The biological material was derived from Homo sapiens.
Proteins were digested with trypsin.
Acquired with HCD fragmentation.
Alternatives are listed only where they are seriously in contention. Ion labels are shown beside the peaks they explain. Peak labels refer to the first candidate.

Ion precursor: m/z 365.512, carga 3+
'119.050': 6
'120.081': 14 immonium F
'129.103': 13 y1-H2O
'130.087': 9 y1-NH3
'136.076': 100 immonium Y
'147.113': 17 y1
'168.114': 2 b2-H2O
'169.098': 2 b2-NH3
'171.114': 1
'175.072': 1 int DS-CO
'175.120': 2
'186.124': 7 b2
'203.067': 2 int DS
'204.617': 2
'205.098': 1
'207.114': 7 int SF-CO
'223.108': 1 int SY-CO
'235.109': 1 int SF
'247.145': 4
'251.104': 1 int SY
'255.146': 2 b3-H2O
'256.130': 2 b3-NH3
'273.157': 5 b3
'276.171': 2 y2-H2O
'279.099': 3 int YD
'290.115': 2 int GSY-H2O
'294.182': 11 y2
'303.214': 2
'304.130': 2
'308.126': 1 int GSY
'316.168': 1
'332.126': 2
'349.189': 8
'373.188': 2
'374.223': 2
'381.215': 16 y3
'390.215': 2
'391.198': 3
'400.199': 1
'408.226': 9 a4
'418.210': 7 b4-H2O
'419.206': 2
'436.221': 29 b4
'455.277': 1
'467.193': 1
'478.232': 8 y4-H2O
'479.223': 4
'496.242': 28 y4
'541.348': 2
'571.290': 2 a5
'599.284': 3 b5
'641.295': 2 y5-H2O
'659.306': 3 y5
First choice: KGSYYDSFK (99%)
Modified residues: none
Theoretical neutral mass: 1093.5080 Da
Share of listed intensity explained: 85%
Backbone bonds with an ion: 7 of 8
From protein: Beta-galactoside alpha-2,6-sialyltransferase 1 (ST6GAL1, P15907)
Neutral mass: 1093.514 Da
Stretches of unproven order: K1-G2